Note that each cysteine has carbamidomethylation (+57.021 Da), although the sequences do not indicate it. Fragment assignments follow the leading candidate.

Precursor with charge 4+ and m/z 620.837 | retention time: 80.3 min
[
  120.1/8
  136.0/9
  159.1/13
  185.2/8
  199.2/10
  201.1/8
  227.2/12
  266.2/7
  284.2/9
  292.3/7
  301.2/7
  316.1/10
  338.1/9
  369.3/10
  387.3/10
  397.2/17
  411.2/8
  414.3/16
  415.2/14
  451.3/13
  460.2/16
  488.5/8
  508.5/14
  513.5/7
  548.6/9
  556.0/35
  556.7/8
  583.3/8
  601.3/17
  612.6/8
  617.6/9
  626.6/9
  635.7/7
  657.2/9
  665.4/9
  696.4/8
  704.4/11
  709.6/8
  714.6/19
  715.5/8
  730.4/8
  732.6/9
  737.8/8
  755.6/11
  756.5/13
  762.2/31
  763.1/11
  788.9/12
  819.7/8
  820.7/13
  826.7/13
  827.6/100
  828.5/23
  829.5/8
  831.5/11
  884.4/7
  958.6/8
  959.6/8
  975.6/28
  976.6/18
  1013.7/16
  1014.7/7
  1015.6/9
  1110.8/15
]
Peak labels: 762.2 is y14++, 975.6 is y9, 714.6 is b6, 976.6 is y9 iso1, 601.3 is b5, 508.5 is y14+++, 451.3 is y3, 338.1 is y2, 1015.6 is b19++, 136.0 is Imm-Y, 657.2 is y12++, 696.4 is b6-H2O, 201.1 is b3++, 488.5 is y9++, 583.3 is b5-H2O, 819.7 is y15++, 715.5 is b6 iso1, 884.4 is y16++, 301.2 is b5++, 635.7 is y5
Top candidate: RPM[Oxidation]LSLEDPLSLHPATAALIYR [99%]
Intensity explained: 30%; Cleavages seen: 10 of 21; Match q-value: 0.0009; Protein match: Myosin G (TGME49_314780, A0A125YV37); Species: Toxoplasma gondii; Measured neutral mass: 2479.319 Da; Order taken from the database: R1-M3, L4-S5, P9-L10, S11-H13, P14-A17, A18-L19, Y21-R22

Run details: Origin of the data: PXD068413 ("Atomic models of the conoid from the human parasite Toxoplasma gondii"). Species: Toxoplasma gondii. Cleavage enzyme: trypsin. The measurements were made on Orbitrap Eclipse. Low-resolution MS/MS; allow 0.5 m/z on fragment masses.